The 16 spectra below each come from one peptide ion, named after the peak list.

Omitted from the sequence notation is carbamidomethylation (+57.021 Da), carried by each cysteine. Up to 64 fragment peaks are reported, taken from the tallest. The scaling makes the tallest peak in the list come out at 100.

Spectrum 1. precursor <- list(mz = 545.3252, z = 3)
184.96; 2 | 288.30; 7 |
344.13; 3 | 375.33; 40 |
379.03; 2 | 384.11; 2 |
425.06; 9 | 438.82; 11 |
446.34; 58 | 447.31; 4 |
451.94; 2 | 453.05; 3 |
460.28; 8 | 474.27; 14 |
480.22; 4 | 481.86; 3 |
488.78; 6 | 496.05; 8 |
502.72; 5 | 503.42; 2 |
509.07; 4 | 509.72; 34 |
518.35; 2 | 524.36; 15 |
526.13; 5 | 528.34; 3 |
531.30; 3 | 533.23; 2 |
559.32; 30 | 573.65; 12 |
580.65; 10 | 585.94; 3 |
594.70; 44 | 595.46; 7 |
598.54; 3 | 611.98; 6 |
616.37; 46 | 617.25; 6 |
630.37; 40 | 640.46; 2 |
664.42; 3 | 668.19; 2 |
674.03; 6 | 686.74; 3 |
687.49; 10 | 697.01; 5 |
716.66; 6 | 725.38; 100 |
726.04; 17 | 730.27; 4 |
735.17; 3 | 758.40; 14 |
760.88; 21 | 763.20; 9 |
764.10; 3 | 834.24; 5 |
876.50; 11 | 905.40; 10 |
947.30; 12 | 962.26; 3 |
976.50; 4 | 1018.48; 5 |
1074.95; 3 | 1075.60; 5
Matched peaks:
m/z 288.30: y2
m/z 375.33: y3
m/z 438.82: b9(2+)
m/z 446.34: y4
m/z 447.31: y4+i
m/z 474.27: b10(2+)
m/z 509.72: b11(2+)
m/z 559.32: y5
m/z 594.70: b13(2+)
m/z 611.98: y12(2+)
m/z 616.37: y6
m/z 617.25: y6+i
m/z 630.37: b14(2+)
m/z 664.42: b7
m/z 674.03: b15(2+)
m/z 687.49: y7
m/z 697.01: y14(2+)
m/z 725.38: y15(2+)
m/z 758.40: y8
m/z 760.88: y16(2+)
m/z 876.50: b9
m/z 947.30: b10
m/z 1018.48: b11
m/z 1075.60: b12
Best hit: IAGGLDHLVAAGLASLR - confident, 99%
Matched intensity: 72%
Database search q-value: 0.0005

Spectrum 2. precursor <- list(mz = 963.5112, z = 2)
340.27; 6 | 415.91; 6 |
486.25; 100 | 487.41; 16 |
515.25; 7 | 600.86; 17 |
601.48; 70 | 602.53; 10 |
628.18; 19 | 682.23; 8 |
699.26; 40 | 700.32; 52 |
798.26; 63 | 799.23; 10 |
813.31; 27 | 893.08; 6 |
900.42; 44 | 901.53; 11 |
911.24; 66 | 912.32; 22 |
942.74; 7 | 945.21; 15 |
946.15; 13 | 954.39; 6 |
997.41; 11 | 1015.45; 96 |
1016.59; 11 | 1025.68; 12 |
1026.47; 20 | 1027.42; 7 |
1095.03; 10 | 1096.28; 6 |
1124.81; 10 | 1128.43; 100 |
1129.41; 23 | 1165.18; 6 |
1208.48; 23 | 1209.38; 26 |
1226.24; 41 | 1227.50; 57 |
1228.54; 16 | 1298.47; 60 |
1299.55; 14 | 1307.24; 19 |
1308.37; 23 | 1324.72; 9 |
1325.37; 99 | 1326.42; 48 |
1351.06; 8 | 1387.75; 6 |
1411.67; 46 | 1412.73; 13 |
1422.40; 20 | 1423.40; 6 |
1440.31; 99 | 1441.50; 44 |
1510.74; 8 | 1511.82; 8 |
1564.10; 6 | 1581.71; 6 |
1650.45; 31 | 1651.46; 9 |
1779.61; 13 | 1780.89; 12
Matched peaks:
m/z 415.91: b4
m/z 486.25: y4
m/z 487.41: y4+i
m/z 515.25: b5
m/z 628.18: b6
m/z 682.23: y6-18
m/z 699.26: b7
m/z 700.32: y6
m/z 798.26: b8
m/z 799.23: b8+i
m/z 813.31: y7
m/z 900.42: y8
m/z 901.53: y8+i
m/z 911.24: b9
m/z 912.32: b9+i
m/z 954.39: precursor-18(2+)
m/z 997.41: y9-18
m/z 1015.45: y9
m/z 1016.59: y9+i
m/z 1026.47: b10
m/z 1027.42: b10+i
m/z 1128.43: y10
m/z 1129.41: y10+i
m/z 1208.48: b12-18
m/z 1209.38: y11-18 or b12-17
m/z 1227.50: y11
m/z 1228.54: y11+i
m/z 1298.47: y12
m/z 1299.55: y12+i
m/z 1325.37: b13
m/z 1326.42: b13+i
m/z 1411.67: y13
m/z 1412.73: y13+i
m/z 1422.40: b14-18
m/z 1423.40: b14-18+i
m/z 1510.74: y14
m/z 1511.82: y14+i
m/z 1581.71: y15
m/z 1779.61: b17
Best hit: CPSAVLAVLDSLVDPIEK - confident, 99%
Matched intensity: 71%
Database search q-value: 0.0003

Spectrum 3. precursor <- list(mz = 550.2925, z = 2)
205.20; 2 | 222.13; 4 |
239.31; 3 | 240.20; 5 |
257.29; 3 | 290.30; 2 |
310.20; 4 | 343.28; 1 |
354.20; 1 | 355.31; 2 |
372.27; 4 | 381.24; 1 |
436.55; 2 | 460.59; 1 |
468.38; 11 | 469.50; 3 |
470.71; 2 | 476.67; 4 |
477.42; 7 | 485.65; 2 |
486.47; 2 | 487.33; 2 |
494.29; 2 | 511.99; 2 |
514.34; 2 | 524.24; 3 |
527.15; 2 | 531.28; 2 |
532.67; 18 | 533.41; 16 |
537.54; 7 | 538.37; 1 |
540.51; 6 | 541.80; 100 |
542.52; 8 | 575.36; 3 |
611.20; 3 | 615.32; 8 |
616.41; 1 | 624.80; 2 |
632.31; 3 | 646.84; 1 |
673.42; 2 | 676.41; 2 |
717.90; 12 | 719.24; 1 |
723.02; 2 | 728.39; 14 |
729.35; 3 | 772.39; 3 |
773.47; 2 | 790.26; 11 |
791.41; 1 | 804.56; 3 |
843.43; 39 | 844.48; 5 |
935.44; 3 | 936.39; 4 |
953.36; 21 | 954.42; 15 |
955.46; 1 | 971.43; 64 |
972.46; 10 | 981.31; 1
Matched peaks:
m/z 239.31: b2-18
m/z 240.20: b2-17
m/z 257.29: b2
m/z 310.20: y2
m/z 355.31: b3-17
m/z 372.27: b3
m/z 632.31: b5
m/z 728.39: y6
m/z 729.35: y6+i
m/z 772.39: b7-18
m/z 790.26: b7
m/z 791.41: b7+i
m/z 843.43: y7
m/z 844.48: y7+i
m/z 935.44: b8-18
m/z 936.39: b8-17
m/z 953.36: b8
m/z 954.42: b8+i
m/z 971.43: y8
m/z 972.46: y8+i
Best hit: KQDLFSAYK - confident, 99%
Matched intensity: 46%
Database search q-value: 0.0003

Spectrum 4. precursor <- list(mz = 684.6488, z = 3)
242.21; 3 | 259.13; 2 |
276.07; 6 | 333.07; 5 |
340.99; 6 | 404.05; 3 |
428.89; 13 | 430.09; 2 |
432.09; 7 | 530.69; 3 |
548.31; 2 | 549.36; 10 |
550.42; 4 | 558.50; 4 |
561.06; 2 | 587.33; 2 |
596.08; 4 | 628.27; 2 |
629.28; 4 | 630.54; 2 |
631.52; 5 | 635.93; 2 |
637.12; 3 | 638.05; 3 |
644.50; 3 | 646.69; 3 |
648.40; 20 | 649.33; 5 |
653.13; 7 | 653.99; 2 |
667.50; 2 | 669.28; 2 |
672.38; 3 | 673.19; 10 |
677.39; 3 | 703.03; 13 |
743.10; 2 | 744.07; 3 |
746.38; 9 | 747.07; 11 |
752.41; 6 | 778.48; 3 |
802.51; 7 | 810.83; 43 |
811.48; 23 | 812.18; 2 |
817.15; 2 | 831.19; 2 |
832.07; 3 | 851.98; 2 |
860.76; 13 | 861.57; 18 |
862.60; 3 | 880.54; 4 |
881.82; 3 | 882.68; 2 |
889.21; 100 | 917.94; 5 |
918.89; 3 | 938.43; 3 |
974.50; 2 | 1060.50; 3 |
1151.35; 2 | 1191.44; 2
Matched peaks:
m/z 276.07: b2
m/z 432.09: b4
m/z 530.69: b9(2+)
m/z 549.36: y5
m/z 550.42: y5+i
m/z 561.06: b5
m/z 648.40: y6
m/z 649.33: y6+i
m/z 703.03: b12(2+)
m/z 746.38: y13(2+)
m/z 752.41: b13(2+)
m/z 810.83: y14(2+)
m/z 860.76: y15(2+) or b15(2+)
m/z 861.57: y8
m/z 862.60: y8+i
m/z 889.21: y16(2+)
m/z 1060.50: b9
m/z 1191.44: b10
Best hit: DCGVEDDRLMNVVSESVK - confident, 99%
Matched intensity: 59%
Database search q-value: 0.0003

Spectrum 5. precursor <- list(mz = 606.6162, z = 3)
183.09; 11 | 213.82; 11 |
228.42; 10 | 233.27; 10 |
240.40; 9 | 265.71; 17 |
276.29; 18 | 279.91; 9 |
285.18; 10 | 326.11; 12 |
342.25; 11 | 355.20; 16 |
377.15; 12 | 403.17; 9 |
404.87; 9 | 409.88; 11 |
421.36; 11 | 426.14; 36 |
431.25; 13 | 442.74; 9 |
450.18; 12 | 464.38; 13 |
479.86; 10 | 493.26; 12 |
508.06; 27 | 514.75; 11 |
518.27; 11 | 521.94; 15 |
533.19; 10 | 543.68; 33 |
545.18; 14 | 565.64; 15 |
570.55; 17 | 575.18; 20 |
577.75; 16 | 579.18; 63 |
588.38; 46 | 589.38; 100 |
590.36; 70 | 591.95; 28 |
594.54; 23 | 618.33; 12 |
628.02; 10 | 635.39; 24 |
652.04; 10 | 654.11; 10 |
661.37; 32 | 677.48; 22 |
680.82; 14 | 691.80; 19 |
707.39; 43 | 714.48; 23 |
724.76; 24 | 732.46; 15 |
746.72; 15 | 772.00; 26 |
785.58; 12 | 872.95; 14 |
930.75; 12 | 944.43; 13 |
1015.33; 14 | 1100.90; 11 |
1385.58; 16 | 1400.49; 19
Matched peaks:
m/z 276.29: y2
m/z 518.27: a5
m/z 543.68: b12(2+)
m/z 570.55: b13-18(2+)
m/z 579.18: b13(2+)
m/z 589.38: a6
m/z 628.02: y14-18(2+)
m/z 661.37: y6
m/z 714.48: y7-18
m/z 732.46: y7
m/z 772.00: b17(2+)
m/z 944.43: b10
m/z 1015.33: b11
Best hit: MGLDEAANAAAAAAENAEK - fairly confident, 90%
Matched intensity: 31%
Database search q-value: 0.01

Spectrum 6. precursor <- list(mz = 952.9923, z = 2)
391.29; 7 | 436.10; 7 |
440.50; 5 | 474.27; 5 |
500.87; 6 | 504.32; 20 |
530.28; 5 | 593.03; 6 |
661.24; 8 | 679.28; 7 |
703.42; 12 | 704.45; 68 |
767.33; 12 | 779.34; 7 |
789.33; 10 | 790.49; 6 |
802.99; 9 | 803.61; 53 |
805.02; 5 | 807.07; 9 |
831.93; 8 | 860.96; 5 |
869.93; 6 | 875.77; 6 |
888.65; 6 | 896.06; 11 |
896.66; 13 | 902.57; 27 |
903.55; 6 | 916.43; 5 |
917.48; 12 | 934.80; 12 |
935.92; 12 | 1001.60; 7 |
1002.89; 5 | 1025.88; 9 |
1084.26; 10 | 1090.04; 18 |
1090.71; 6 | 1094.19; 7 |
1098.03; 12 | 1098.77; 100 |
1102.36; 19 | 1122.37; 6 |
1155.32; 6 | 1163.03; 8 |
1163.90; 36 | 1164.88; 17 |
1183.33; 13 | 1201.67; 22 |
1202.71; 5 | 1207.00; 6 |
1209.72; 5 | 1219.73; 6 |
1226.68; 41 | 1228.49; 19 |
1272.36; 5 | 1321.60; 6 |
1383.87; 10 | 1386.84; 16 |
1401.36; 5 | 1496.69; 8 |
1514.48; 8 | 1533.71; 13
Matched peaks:
m/z 391.29: y3
m/z 504.32: y4
m/z 661.24: b5-18
m/z 679.28: b5
m/z 704.45: y6
m/z 767.33: y13(2+)
m/z 779.34: a6
m/z 789.33: b6-18
m/z 803.61: y7
m/z 831.93: y14(2+)
m/z 888.65: y15(2+)
m/z 902.57: y8
m/z 903.55: y8+i
m/z 1001.60: y9
m/z 1098.77: y10
m/z 1102.36: b9
m/z 1201.67: b10
m/z 1202.71: b10+i
m/z 1209.72: y11-17
m/z 1226.68: y11
m/z 1383.87: b12-18
m/z 1386.84: y12
m/z 1496.69: b13-18
m/z 1533.71: y13
Best hit: EIEFCQPVVVSILSER - confident, 99%
Matched intensity: 57%
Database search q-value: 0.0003

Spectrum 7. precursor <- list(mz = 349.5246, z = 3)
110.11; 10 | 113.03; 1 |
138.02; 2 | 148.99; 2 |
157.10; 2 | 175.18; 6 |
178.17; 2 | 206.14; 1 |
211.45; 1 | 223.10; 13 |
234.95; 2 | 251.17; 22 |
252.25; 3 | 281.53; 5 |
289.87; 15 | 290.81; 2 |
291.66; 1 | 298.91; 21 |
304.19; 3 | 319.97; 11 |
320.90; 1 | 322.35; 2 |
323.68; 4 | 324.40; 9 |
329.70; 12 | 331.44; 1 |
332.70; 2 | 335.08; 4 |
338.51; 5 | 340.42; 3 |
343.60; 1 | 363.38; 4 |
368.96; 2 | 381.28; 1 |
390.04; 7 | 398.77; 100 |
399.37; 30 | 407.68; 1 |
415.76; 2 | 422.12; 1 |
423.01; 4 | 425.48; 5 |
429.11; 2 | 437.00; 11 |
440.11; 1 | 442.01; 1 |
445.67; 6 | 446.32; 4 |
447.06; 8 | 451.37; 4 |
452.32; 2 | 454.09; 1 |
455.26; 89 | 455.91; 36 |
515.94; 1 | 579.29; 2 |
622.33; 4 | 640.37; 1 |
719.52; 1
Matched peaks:
m/z 110.11: immonium H
m/z 175.18: y1
m/z 223.10: a2
m/z 251.17: b2
m/z 298.91: y4(2+)
m/z 363.38: y5(2+)
m/z 398.77: y6(2+)
m/z 437.00: b7(2+)
m/z 455.26: y7(2+)
m/z 579.29: b5
Best hit: HLAEQHRR - confident, 99%
Matched intensity: 55%
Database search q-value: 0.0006

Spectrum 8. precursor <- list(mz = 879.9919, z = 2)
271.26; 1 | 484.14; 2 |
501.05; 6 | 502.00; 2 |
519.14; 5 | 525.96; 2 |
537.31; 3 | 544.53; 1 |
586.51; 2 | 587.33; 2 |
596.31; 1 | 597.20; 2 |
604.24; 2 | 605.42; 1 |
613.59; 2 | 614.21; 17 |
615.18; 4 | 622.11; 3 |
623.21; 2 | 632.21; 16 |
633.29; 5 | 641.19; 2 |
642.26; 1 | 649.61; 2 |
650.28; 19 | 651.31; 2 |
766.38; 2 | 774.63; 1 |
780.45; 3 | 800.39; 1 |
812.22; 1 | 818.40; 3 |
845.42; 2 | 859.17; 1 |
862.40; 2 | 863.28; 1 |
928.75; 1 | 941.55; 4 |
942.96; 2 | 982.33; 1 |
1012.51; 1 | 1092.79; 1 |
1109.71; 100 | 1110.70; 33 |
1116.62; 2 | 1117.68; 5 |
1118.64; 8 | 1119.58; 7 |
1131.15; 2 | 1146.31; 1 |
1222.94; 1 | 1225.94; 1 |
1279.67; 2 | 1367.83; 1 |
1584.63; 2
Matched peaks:
m/z 519.14: b6-18
m/z 537.31: b6
m/z 632.21: b7-18
m/z 650.28: b7
m/z 651.31: b7+i
m/z 800.39: b9-18
m/z 818.40: b9
m/z 941.55: y9
m/z 1109.71: y11
m/z 1110.70: y11+i
Best hit: SFASSGIPAPTLLSAALR - fairly confident, 90%
Matched intensity: 62%
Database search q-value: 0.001

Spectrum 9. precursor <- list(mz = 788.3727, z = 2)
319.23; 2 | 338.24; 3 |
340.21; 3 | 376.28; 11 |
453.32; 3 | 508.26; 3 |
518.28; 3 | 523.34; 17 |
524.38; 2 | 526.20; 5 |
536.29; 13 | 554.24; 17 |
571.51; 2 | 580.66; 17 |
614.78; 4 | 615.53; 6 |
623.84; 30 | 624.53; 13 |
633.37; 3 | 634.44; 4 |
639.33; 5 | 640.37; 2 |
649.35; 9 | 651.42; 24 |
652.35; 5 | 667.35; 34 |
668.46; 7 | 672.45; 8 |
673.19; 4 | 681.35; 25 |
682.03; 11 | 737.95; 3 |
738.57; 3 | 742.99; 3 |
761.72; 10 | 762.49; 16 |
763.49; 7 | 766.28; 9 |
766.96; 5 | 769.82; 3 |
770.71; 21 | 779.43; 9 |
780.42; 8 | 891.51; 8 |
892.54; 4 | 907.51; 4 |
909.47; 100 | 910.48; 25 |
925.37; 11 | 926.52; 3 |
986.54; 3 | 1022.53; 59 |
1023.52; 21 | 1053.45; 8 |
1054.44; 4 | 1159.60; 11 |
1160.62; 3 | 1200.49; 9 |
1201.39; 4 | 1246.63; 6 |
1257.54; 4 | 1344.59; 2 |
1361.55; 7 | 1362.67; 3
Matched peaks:
m/z 319.23: y3
m/z 376.28: y4
m/z 523.34: y5
m/z 524.38: y5+i
m/z 536.29: b5-18
m/z 554.24: b5
m/z 580.66: y10(2+)
m/z 623.84: y11(2+)
m/z 633.37: y6-18
m/z 639.33: a6
m/z 649.35: b6-18
m/z 651.42: y6
m/z 652.35: y6+i
m/z 667.35: b6
m/z 668.46: b6+i
m/z 681.35: y12(2+)
m/z 737.95: y13(2+)
m/z 762.49: y7-18
m/z 763.49: y7-18+i
m/z 779.43: precursor-18(2+)
m/z 891.51: y8-18
m/z 892.54: y8-18+i
m/z 907.51: b8-18
m/z 909.47: y8
m/z 910.48: y8+i
m/z 925.37: b8
m/z 926.52: b8+i
m/z 1022.53: y9
m/z 1023.52: y9+i
m/z 1053.45: b9
m/z 1054.44: b9+i
m/z 1159.60: y10
m/z 1160.62: y10+i
m/z 1200.49: b10
m/z 1201.39: b10+i
m/z 1246.63: y11
m/z 1257.54: b11
m/z 1361.55: y12
m/z 1362.67: y12+i
Best hit: TLDSHIEEQFGSGR - confident, 99%
Matched intensity: 79%
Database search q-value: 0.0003

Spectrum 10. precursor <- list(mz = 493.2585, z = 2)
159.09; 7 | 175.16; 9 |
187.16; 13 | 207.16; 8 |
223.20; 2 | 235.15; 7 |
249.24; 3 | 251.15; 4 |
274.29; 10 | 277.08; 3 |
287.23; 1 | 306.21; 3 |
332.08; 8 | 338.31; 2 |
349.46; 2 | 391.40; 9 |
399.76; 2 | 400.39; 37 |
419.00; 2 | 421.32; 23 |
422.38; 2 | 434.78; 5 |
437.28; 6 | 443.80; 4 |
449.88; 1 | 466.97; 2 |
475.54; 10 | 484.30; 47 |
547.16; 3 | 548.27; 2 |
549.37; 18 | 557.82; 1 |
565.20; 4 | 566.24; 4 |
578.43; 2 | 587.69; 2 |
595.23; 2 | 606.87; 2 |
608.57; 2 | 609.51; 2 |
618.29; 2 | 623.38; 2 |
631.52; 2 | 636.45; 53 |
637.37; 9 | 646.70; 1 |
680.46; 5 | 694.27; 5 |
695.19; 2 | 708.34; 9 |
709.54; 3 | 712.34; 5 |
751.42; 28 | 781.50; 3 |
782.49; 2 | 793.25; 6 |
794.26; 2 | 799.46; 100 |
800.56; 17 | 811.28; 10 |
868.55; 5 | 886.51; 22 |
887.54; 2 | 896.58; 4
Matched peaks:
m/z 159.09: a2
m/z 175.16: y1
m/z 187.16: b2
m/z 274.29: y2
m/z 391.40: y6-18(2+)
m/z 400.39: y6(2+)
m/z 421.32: y3
m/z 422.38: y3+i
m/z 437.28: b4
m/z 443.80: y7(2+)
m/z 484.30: precursor-18(2+)
m/z 549.37: y4
m/z 565.20: b5
m/z 636.45: y5
m/z 637.37: y5+i
m/z 712.34: b6
m/z 781.50: y6-18
m/z 799.46: y6
m/z 800.56: y6+i
m/z 868.55: y7-18
m/z 886.51: y7
m/z 887.54: y7+i
Best hit: VSYSQFVR - confident, 99%
Matched intensity: 71%
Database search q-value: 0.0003

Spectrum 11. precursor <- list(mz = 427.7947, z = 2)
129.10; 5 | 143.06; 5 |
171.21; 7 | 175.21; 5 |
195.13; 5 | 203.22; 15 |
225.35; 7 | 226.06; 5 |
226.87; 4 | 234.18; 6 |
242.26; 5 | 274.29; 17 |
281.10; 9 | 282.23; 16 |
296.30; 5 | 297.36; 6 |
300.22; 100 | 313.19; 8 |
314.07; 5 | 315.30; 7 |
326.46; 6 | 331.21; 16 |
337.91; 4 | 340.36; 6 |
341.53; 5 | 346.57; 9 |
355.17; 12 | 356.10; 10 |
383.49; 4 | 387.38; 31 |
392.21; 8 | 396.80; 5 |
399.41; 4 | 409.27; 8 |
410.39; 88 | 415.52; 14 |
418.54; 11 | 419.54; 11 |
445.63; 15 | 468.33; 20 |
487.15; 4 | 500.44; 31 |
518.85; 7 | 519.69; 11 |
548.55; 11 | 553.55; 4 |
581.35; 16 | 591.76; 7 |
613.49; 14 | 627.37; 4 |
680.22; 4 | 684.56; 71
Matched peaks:
m/z 171.21: b2
m/z 175.21: y1
m/z 242.26: b3
m/z 274.29: y2
m/z 355.17: b4
m/z 387.38: y3
m/z 468.33: b5
m/z 500.44: y4
m/z 581.35: b6
m/z 613.49: y5
m/z 684.56: y6
Best hit: AVALLLVR - confident, 99%
Matched intensity: 32%
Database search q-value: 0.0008

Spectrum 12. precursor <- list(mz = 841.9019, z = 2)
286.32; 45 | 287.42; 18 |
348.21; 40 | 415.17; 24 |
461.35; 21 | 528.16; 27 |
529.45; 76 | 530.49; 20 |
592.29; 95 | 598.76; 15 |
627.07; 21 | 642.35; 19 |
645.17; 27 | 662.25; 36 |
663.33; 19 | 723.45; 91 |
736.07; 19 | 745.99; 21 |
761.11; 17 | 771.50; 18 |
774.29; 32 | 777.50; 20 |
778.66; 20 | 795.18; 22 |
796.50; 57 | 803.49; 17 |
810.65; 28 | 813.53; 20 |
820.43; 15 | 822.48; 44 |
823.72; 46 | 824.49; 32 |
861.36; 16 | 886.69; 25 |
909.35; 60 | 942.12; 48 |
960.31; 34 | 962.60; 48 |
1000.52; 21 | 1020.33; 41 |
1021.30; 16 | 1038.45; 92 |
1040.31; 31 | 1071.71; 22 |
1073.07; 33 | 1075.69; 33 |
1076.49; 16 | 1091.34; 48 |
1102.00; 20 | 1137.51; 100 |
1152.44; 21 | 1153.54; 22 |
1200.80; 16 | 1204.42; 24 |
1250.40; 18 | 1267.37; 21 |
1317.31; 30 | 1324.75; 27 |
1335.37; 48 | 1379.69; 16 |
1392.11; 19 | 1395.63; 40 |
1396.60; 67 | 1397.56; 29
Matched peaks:
m/z 348.21: y4
m/z 415.17: b4-18
m/z 461.35: y5
m/z 528.16: b5-18
m/z 592.29: y6
m/z 627.07: b6-18
m/z 645.17: b6
m/z 723.45: y7
m/z 774.29: b7
m/z 822.48: y8
m/z 861.36: b8
m/z 909.35: y9
m/z 960.31: b9
m/z 1038.45: y10
m/z 1091.34: b10
m/z 1137.51: y11
m/z 1204.42: b11-18
m/z 1250.40: y12
m/z 1335.37: b12
Best hit: TSEDIVESVMMLGGSK - confident, 99%
Matched intensity: 40%
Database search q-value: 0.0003

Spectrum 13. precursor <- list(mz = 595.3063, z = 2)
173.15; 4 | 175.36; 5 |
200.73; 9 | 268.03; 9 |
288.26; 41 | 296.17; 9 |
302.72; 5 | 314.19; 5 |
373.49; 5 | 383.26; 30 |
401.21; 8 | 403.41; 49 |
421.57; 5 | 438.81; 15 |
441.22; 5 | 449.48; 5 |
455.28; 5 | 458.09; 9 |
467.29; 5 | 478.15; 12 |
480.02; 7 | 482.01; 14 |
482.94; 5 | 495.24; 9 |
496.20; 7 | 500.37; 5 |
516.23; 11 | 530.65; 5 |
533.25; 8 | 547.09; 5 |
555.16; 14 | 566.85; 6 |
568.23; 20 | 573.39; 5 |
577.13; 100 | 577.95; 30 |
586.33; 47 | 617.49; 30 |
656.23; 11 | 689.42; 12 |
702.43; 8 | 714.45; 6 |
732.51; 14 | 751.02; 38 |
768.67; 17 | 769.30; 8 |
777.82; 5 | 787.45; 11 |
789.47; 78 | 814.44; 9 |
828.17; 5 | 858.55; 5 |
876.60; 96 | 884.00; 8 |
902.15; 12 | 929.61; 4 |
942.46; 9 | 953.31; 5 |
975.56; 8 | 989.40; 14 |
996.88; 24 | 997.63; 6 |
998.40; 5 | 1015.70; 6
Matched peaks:
m/z 173.15: a2
m/z 175.36: y1
m/z 288.26: y2
m/z 296.17: b3-18
m/z 314.19: b3
m/z 383.26: b4-18
m/z 401.21: b4
m/z 403.41: y3
m/z 438.81: y8(2+)
m/z 458.09: b5
m/z 495.24: y9(2+)
m/z 516.23: y4
m/z 555.16: b6-18
m/z 573.39: b6
m/z 586.33: precursor-18(2+)
m/z 617.49: y5
m/z 656.23: b7-18
m/z 714.45: y6-18
m/z 732.51: y6
m/z 769.30: b8-18
m/z 787.45: b8
m/z 789.47: y7
m/z 858.55: y8-18
m/z 876.60: y8
m/z 989.40: y9
m/z 1015.70: b10
Best hit: EALSGDTIDLR - confident, 99%
Matched intensity: 54%
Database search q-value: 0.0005

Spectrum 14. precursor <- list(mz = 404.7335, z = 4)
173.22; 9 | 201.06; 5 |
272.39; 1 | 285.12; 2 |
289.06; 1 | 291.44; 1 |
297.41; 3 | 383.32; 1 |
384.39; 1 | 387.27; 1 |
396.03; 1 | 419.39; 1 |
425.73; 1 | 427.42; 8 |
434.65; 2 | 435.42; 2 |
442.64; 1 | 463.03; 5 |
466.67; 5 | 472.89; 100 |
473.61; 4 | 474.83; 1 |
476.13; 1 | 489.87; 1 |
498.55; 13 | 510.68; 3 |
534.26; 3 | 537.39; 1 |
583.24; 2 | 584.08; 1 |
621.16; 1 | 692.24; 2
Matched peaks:
m/z 173.22: a2
m/z 201.06: b2
m/z 427.42: y8(2+)
m/z 463.03: y9(2+)
m/z 472.89: y14(3+)
m/z 498.55: y10(2+)
m/z 510.68: y15(3+)
m/z 534.26: y11(2+)
m/z 583.24: y12(2+)
Best hit: SLLHVAAASGHAQVVR - confident, 99%
Matched intensity: 80%
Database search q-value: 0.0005

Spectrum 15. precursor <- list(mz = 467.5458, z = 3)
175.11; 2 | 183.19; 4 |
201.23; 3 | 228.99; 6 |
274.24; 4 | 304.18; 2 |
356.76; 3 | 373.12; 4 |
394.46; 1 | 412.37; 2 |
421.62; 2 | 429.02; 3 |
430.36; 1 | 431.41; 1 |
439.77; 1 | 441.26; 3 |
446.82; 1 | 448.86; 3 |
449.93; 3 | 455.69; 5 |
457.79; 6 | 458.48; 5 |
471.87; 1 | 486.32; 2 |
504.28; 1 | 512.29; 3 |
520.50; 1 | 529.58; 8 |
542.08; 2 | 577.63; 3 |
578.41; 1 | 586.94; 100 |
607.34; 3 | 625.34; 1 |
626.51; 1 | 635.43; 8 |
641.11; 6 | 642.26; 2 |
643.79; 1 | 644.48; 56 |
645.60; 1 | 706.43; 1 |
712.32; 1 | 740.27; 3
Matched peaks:
m/z 175.11: y1
m/z 201.23: a2
m/z 304.18: y2
m/z 356.76: y6(2+)
m/z 512.29: y4
m/z 529.58: y9(2+)
m/z 586.94: y10(2+)
m/z 607.34: y5-18
m/z 635.43: y11-18(2+)
m/z 644.48: y11(2+)
Best hit: LDDDTESLAHER - confident, 99%
Matched intensity: 69%
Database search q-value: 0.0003

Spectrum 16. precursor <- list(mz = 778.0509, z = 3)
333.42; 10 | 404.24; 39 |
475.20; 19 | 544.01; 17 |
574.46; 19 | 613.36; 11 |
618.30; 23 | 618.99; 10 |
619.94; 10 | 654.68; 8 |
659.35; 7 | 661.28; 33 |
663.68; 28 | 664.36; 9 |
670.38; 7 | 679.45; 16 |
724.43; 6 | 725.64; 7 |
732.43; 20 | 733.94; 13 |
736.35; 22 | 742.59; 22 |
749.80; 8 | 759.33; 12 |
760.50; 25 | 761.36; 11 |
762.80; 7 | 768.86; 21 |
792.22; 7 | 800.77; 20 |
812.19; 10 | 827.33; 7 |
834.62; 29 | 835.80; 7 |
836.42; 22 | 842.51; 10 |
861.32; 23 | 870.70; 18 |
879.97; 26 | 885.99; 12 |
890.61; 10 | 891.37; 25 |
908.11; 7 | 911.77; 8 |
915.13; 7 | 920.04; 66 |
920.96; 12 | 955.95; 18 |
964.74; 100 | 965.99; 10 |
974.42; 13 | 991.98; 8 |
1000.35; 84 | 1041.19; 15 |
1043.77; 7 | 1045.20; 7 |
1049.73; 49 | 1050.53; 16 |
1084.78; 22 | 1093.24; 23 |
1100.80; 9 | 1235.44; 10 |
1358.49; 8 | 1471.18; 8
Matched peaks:
m/z 404.24: y4
m/z 475.20: y5
m/z 574.46: y6
m/z 661.28: y7
m/z 732.43: y8
m/z 736.35: b14(2+)
m/z 800.77: b15(2+)
m/z 827.33: b16-18(2+)
m/z 836.42: b16(2+)
m/z 861.32: y9
m/z 879.97: b17(2+)
m/z 885.99: y18-18(2+)
m/z 915.13: b9
m/z 955.95: b19-18(2+)
m/z 964.74: b19(2+)
m/z 974.42: y10
m/z 1000.35: b20(2+)
m/z 1041.19: b21-18(2+)
m/z 1049.73: b21(2+)
m/z 1358.49: b13
Best hit: QNTSIGANEWADALEASVAAVSK - confident, 99%
Matched intensity: 47%
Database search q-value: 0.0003

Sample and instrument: Organism of origin: Oryza sativa. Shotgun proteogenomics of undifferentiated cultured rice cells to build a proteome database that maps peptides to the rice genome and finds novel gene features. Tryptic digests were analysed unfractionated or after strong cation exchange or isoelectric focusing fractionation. The proteins had been digested by trypsin. The mass spectrometer was LTQ Orbitrap. Fragment m/z values are accurate only to about 0.5.